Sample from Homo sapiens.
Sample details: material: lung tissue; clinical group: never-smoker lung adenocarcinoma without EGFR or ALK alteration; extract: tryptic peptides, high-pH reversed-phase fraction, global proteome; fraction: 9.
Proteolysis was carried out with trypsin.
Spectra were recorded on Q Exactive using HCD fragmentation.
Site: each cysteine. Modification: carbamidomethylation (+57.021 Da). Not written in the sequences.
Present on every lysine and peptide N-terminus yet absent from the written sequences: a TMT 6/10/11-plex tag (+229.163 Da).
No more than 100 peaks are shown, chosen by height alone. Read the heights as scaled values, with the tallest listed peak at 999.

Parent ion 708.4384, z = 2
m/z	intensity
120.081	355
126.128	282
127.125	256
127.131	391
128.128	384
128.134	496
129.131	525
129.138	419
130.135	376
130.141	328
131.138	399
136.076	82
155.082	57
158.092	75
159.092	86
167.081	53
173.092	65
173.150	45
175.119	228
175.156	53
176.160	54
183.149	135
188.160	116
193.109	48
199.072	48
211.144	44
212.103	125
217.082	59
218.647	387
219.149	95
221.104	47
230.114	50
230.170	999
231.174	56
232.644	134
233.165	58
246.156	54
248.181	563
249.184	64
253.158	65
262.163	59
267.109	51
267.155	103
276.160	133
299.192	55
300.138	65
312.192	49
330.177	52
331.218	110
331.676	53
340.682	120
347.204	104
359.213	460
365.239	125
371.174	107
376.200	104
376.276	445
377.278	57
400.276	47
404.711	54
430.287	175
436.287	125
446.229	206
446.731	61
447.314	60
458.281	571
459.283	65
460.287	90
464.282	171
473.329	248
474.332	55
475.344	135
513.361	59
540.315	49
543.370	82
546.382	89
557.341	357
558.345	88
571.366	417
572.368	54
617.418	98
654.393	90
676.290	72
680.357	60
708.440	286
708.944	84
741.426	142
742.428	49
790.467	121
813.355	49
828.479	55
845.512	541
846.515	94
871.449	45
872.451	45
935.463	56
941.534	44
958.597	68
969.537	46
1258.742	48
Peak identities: 376.276 y1 +K, 475.344 y2 +V, 546.382 y3 +A, 617.418 y4 +A, 845.512 y6 +PM, 958.597 y7 +I, 359.213 b1 +E, 458.281 b2 +V, 571.366 b3 +I, 941.534 b7, 828.479 y6-NH3, 331.218 a1, 430.287 a2, 543.370 a3, 708.440 precursor(2+), 300.138 internal PMA, 371.174 internal PMAA, 230.170 whole tag, 126.128 reporter, 127.125 reporter, 127.131 reporter, 128.128 reporter, 128.134 reporter, 129.131 reporter, 129.138 reporter, 130.135 reporter, 130.141 reporter, 131.138 reporter, 231.174 whole tag 13C, 377.278 y1 13C, 459.283 b2 13C, 572.368 b3 13C, 708.944 precursor(2+) 13C, 846.515 y6 13C
Match: EVIPMAAVK
Assignment confidence: 0.99
Modified residues: only the fixed ones
Formula: C59[13C]8H116N12[15N]2O16S
Calculated monoisotopic mass: 1414.8624 Da
Mass error: -0.1 ppm
Explained intensity: 57%
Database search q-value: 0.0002
Protein match: Bcl-2-like protein 1 (BCL2L1, Q07817)
Residues: 79-87
Taxon: Homo sapiens
Measured neutral mass: 1414.862 Da
Residues whose order the peaks leave open: P4-M5